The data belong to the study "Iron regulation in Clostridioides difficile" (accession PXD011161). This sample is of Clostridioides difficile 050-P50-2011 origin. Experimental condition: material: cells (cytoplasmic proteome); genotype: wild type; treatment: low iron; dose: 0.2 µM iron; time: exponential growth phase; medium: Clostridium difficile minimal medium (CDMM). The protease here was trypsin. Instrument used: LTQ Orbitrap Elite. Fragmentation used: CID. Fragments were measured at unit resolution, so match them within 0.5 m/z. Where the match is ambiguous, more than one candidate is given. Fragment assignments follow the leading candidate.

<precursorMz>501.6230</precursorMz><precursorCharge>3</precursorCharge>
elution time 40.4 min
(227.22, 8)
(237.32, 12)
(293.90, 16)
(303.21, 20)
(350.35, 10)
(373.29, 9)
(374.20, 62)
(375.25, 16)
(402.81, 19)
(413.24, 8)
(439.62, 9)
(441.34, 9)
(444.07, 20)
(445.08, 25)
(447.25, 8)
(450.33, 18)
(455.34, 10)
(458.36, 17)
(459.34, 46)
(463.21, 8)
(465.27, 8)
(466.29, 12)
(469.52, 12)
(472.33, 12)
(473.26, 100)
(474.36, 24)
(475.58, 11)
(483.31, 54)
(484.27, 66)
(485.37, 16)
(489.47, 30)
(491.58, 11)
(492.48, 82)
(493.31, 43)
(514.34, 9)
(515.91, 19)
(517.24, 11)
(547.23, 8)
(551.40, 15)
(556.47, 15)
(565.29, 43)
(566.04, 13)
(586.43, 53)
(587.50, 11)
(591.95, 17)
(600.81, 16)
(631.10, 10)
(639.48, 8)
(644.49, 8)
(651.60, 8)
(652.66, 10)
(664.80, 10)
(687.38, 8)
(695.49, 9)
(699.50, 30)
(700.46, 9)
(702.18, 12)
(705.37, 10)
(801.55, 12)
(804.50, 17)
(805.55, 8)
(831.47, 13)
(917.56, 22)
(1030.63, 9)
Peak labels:
303.21 → y2 +QR
374.20 → y3 +A
473.26 → y4 +V
237.32 → y4++
586.43 → y5 +I
699.50 → y6 +L
350.35 → y6++
644.49 → y12++
517.24 → b5
705.37 → b7 +ST
804.50 → b8 +V
402.81 → b8++
917.56 → b9 +L
459.34 → b9++
1030.63 → b10 +I
515.91 → b10++
565.29 → b11++ +V
600.81 → b12++ +A
455.34 → y4-H2O
687.38 → b7-H2O
556.47 → b11-H2O++
293.90 → y5++ or b6-H2O++
450.33 → y8++ or b9-H2O++
375.25 → y3 iso1
474.36 → y4 iso1
587.50 → y5 iso1
700.46 → y6 iso1
805.55 → b8 iso1
Proposed sequence: SKTAESTVLIVAQR - very strong, 99%
Formula: C64H115N19O22
Bond coverage: 8 of 13
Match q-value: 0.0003
Order not fixed by the main ion series: S1-K2, T3-E5, S6-T7, Q13-R14